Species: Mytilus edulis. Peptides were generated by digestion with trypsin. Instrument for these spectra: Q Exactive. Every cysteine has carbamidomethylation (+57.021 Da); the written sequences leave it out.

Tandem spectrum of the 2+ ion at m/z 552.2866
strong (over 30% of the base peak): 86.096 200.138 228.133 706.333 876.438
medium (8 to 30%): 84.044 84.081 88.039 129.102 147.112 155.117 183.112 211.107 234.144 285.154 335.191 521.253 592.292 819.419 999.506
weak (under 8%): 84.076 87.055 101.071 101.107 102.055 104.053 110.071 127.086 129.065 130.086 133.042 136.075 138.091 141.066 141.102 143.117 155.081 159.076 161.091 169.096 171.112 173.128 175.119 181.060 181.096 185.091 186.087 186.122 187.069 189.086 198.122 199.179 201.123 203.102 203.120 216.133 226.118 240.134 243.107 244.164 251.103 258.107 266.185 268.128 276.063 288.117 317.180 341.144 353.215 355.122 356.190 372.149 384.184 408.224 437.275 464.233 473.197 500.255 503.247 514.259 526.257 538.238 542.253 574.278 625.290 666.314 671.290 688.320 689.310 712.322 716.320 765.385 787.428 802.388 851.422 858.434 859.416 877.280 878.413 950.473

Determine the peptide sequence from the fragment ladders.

For the precursor at m/z 552.2866 in charge state 2+, the neutral mass is 1102.559 Da.

y-ion series, C-terminus onward, starting at 19.018 (water plus a proton):
y1 147.112: +128.094 = K
y2 234.144: +87.032 = S
y3 335.191: +101.047 = T
y4 464.233: +129.042 = E
y5 521.253: +57.020 = G
y6 592.292: +71.039 = A
y7 706.333: +114.041 = N
y8 819.419: +113.086 = L/I
y9 876.438: +57.019 = G
The gap from the last y ion to the whole peptide (MH+) is 227.13, which corresponds to perhaps A + R, or L/I + N, or Q + V (order unknown)

b fragments, read from the N-terminus, starting with one proton (1.007):
b2 228.133: +227.126 = perhaps A + R, or L/I + N, or Q + V (order unknown)
b3 285.154: +57.021 = G

Combined: [227.126]GLNAGETSK. These steps give only the mass of each gap. I and L are not distinguished.

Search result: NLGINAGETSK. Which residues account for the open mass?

NL weighs 227.127, for the gap of 227.126.
Calculated mass 1102.562 Da; observed 1102.559 Da.

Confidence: very high, 99%
Assignments: 200.138 is a2; 86.096 is imm(L/I); 876.438 is y9; 228.133 is b2; 706.333 is y7; 129.102 is y1-H2O; 285.154 is b3; 521.253 is y5; 592.292 is y6; 84.081 is imm(K-NH3); 335.191 is y3; 819.419 is y8; 147.112 is y1; 211.107 is b2-NH3; 234.144 is y2; 84.044 is imm(E-H2O); 186.087 is int(NA); 689.310 is y7-NH3; 143.117 is int(LG-CO); 87.055 is a1; 130.086 is y1-NH3; 268.128 is b3-NH3; 171.112 is int(LG); 102.055 is imm(E); 858.434 is y9-H2O; 464.233 is y4; 372.149 is int(NAGE); 688.320 is y7-H2O; 503.247 is y5-H2O; 317.180 is y3-H2O; 859.416 is y9-NH3; 187.069 is int(GE); 288.117 is int(GET); 129.065 is int(AG); 189.086 is int(TS); 356.190 is int(GINA); 216.133 is y2-H2O; 574.278 is y6-H2O; 243.107 is int(NAG); 159.076 is int(GE-CO); 258.107 is int(AGE); 802.388 is y8-NH3; 101.071 is int(AG-CO); 161.091 is int(TS-CO); 101.107 is imm(K)